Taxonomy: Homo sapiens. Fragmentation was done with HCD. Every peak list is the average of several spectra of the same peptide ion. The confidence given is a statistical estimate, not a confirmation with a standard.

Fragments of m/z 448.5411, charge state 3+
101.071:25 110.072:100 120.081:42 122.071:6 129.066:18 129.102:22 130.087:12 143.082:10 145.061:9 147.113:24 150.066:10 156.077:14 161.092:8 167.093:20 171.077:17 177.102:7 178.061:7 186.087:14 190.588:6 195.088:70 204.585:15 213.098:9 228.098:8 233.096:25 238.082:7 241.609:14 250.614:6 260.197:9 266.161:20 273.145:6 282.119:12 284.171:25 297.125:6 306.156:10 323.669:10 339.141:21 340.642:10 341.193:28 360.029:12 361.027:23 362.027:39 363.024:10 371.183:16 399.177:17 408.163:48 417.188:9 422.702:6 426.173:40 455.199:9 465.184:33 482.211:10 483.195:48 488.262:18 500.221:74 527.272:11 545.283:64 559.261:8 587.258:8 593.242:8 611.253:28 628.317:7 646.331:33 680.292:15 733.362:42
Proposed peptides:
1. HGSGSGQSTGFGHK - 99%
PTMs: none
Elemental formula: C55H82N20O20
Calculated mass: 1342.6014 Da
Intensity explained: 70%
Cleavages seen: 12 of 13
Stretches of unproven order: H1-G2
What each peak is: Q immonium = 101.07; H immonium = 110.07; F immonium = 120.08; y1-H2O = 129.10; y1-NH3 = 130.09; int. GS = 145.06; y1 = 147.11; a2 = 167.09; int. GQ = 186.09; b2 = 195.09; b5-H2O²⁺ = 204.59; b6-H2O²⁺ = 233.10; y2-H2O = 266.16; y5²⁺ = 273.15; b3 = 282.12; y2 = 284.17; b7-H2O²⁺ = 297.13; y6²⁺ = 323.67; b4 = 339.14; b8-H2O²⁺ = 340.64; y3 = 341.19; int. GFGH = 399.18; b5-H2O = 408.16; y8-NH3²⁺ = 422.70; b5 = 426.17; a6 = 455.20; b6-H2O = 465.18; b6 = 483.20; y4 = 488.26; y5 = 545.28; b7-H2O = 593.24; b7 = 611.25; y6-H2O = 628.32; y6 = 646.33; y7 = 733.36